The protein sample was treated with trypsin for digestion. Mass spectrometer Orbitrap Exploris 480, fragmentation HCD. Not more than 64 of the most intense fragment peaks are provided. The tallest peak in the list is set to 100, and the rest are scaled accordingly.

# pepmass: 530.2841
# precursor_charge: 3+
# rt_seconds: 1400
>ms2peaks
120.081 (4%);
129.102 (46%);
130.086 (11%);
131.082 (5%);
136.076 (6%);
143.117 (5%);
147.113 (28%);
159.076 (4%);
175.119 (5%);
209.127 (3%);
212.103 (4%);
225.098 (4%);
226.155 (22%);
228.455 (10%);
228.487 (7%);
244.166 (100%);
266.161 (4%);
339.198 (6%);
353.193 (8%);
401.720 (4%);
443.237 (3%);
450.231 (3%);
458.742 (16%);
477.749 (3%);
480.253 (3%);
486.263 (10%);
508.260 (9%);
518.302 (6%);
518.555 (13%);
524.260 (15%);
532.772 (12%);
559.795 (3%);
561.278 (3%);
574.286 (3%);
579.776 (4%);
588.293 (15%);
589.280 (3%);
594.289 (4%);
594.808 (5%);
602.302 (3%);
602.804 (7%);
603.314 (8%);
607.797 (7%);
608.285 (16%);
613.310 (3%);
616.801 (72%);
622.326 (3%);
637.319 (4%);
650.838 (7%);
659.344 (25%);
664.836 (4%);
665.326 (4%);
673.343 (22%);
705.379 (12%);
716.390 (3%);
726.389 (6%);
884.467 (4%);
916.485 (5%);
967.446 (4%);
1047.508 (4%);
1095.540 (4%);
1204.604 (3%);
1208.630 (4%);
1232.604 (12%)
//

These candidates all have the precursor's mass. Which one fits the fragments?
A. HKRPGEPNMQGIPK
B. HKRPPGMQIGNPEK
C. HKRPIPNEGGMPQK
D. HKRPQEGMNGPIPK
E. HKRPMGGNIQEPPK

A fits best.

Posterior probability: 99%
Interpreted peaks: 129.102: y1-H2O, 130.086: y1-NH3, 147.113: y1, 212.103: internal PN, 226.155: y2-H2O, 244.166: y2, 266.161: b2, 353.193: b6++, 401.720: b7++, 450.231: b8-NH3++, 458.742: b8++, 524.260: b9++, 579.776: b10-NH3++, 588.293: b10++, 607.797: b11-H2O++, 608.285: b11-NH3++, 616.801: b11++, 664.836: b12-NH3++, 673.343: b12++, 705.379: b6, 726.389: y13++, 884.467: y8, 916.485: b8, 1047.508: b9, 1204.604: a11, 1232.604: b11